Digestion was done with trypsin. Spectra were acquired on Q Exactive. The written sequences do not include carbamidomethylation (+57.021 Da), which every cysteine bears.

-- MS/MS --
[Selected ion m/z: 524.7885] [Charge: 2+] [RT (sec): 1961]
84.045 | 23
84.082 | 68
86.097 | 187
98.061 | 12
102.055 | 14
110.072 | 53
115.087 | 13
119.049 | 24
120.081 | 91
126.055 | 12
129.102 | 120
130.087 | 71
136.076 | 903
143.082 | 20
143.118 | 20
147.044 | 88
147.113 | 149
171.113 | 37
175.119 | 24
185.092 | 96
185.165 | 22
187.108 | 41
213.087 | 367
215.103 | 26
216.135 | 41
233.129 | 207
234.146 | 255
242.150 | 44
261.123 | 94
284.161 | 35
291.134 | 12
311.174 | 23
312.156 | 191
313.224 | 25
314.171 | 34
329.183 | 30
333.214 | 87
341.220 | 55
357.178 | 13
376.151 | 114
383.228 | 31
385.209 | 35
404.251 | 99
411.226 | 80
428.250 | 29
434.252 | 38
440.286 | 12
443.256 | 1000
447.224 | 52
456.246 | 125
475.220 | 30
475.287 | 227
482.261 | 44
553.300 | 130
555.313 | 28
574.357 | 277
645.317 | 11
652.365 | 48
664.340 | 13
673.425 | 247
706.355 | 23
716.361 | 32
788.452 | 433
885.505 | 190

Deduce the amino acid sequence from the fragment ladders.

For precursor m/z 524.7885 and charge 2+: neutral mass 1047.562 Da.

The y series goes from the C-terminus, and its starting value is water plus a proton (19.018):
y1 147.113: +128.095 = K
y2 234.146: +87.033 = S
y3 333.214: +99.068 = V
y4 404.251: +71.037 = A
y5 475.287: +71.036 = A
y6 574.357: +99.070 = V
y7 673.425: +99.068 = V
y8 788.452: +115.027 = D
y9 885.505: +97.053 = P
From: last y ion; to: whole peptide (MH+); difference: 163.06 = Y

Starting from a proton (1.007), the b series reads from the N-terminus:
b2 261.123: +260.116 = tentatively L/I + M(+15.99), or P + Y, order unknown
b3 376.151: +115.028 = D
b4 475.220: +99.069 = V
b? 716.361: +241.141 = tentatively L/I + Q, order unknown
Spacing between the final b ion and MH+ minus water: 314.20 = an unread stretch

Record: peptide YPDVVAAVSK, matched; mass 1047.560 Da, calculated.

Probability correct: 0.99
Annotation:
443.256  y(9)(2+)
136.076  imm(Y)
788.452  y(8)
213.087  internal PD
574.357  y(6)
234.146  y(2)
673.425  y(7)
475.287  y(5)
233.129  a(2)
312.156  internal PDV
885.505  y(9)
147.113  y(1)
553.300  internal PDVVAA
129.102  y(1)-18
376.151  b(3)
404.251  y(4)
185.092  internal PD-28
261.123  b(2)
333.214  y(3)
411.226  internal PDVV
130.087  y(1)-17
84.082  imm(K-17)
341.220  internal VVAA
447.224  a(4)
482.261  internal PDVVA
242.150  internal VAA
216.135  y(2)-18
187.108  internal VS
434.252  y(9)-18(2+)
171.113  internal VA
385.209  internal DVVA
314.171  internal DVV
716.361  b(7)
329.183  internal AAVS
475.220  b(4)
215.103  internal DV
143.082  internal AA
143.118  internal VA-28
115.087  internal AA-28